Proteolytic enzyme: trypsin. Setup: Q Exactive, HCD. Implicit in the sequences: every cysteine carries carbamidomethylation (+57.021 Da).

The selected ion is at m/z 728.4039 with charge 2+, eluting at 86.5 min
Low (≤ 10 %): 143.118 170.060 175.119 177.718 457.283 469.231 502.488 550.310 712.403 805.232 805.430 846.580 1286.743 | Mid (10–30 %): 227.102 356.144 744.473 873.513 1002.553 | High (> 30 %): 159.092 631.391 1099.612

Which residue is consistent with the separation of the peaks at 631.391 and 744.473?
The interval measures 113.082 and matches leucine or isoleucine (L/I), residue mass 113.084.

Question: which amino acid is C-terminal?
Arginine, written R.

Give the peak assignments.
175.119 is y1, 631.391 is y5, 744.473 is y6, 873.513 is y7, 1002.553 is y8, 1099.612 is y9, 550.310 is y9++, 143.118 is a2, 227.102 is internal PE, 356.144 is internal PEE, 457.283 is internal PLFV, 469.231 is internal PEEL, 159.092 is Imm-W

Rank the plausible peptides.
#1 AVWPEELPLFVR, probability 99%

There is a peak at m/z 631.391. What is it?
Ion y5 is the peak at m/z 631.391: the last 5 residues (PLFVR), charge 1+.

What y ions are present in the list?
y1, y5, y6, y7, y8 and y9.